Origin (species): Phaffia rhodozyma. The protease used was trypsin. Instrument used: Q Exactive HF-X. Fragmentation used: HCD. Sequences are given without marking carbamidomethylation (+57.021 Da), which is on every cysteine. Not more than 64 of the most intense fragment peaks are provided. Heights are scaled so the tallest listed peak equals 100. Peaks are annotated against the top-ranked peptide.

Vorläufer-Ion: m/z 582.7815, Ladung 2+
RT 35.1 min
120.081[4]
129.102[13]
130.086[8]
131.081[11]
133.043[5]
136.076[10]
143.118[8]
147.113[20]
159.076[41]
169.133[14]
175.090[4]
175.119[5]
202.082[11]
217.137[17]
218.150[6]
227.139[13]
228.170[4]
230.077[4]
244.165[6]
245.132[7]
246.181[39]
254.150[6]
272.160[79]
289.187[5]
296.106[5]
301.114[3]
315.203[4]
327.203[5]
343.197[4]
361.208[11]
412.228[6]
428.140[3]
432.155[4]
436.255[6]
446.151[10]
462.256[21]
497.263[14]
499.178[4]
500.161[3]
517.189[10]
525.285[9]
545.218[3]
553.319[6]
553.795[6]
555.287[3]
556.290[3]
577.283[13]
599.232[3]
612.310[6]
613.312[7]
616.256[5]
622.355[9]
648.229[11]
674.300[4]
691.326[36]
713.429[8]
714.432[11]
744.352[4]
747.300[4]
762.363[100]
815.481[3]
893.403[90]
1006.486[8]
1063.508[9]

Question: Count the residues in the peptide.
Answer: Residue count: 11.

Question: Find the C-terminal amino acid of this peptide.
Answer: K = lysine.

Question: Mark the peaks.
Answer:
- y1, 147.113
- y2, 246.181
- y3, 361.208
- y4, 462.256
- y5, 577.283
- y6, 691.326
- y7, 762.363
- y8, 893.403
- y9, 1006.486
- y10, 1063.508
- b2, 159.076
- b3, 272.160
- y1-H2O, 129.102
- y1-NH3, 130.086
- y2-H2O, 228.170
- y3-H2O, 343.197
- y6-NH3, 674.300
- y7-H2O, 744.352
- b3-H2O, 254.150
- a2, 131.081
- a3, 244.165
- ND-CO internal, 202.082
- LM-CO internal, 217.137
- ND internal, 230.077
- LM internal, 245.132
- AND internal, 301.114
- MAND internal, 432.155
- NDTD internal, 446.151

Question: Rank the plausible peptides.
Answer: TGLMANDTDVK
Confidence: very strong
Alternatives: none

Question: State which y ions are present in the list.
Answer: y1, y2, y3, y4, y5, y6, y7, y8, y9 and y10.

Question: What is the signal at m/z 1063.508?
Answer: m/z 1063.508 corresponds to y10, i.e. the last 10 residues (GLMANDTDVK), charge 1+.